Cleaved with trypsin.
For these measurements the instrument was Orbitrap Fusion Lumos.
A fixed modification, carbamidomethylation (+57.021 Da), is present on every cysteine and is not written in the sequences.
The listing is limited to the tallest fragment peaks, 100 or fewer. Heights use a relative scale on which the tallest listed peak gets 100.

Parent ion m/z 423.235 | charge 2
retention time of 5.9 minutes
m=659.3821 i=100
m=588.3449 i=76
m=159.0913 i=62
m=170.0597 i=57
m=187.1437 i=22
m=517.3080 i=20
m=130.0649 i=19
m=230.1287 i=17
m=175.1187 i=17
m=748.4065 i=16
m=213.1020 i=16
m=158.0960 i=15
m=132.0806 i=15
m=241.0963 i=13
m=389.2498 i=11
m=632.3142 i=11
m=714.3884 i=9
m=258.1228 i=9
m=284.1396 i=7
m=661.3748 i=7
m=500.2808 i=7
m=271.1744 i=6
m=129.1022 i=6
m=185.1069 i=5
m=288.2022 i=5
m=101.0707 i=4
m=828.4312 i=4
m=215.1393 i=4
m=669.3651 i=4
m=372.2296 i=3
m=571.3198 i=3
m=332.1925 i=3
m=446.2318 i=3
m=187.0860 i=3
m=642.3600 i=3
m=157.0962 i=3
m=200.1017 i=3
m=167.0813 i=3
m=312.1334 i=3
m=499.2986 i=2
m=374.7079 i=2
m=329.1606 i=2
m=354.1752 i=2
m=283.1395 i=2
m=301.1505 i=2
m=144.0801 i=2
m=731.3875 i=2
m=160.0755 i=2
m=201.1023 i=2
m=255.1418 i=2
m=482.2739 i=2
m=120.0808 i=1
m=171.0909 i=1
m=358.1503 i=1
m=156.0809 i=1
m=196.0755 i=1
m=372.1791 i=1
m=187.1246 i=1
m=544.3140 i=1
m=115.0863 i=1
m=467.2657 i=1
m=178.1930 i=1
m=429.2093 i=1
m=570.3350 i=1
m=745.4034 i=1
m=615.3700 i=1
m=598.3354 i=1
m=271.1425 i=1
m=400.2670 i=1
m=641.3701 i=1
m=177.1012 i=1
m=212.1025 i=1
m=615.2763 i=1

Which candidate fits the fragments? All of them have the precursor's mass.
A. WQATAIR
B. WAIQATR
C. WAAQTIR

Selected: C, WAAQTIR. Matching b and y ions: 3 for A, 4 for B and 8 for C.

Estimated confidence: 99%
Fragment matches: 101.0707 is Imm-Q; 159.0913 is Imm-W; 175.1187 is y1; 187.1437 is int TI-CO; 200.1017 is int AQ; 215.1393 is int TI; 230.1287 is a2; 258.1228 is b2; 271.1744 is y2-NH3; 283.1395 is int AQT-H2O; 288.2022 is y2; 301.1505 is int AQT; 329.1606 is b3; 389.2498 is y3; 499.2986 is y4-H2O; 500.2808 is y4-NH3; 517.3080 is y4; 570.3350 is y5-H2O; 571.3198 is y5-NH3; 588.3449 is y5; 641.3701 is y6-H2O; 642.3600 is y6-NH3; 659.3821 is y6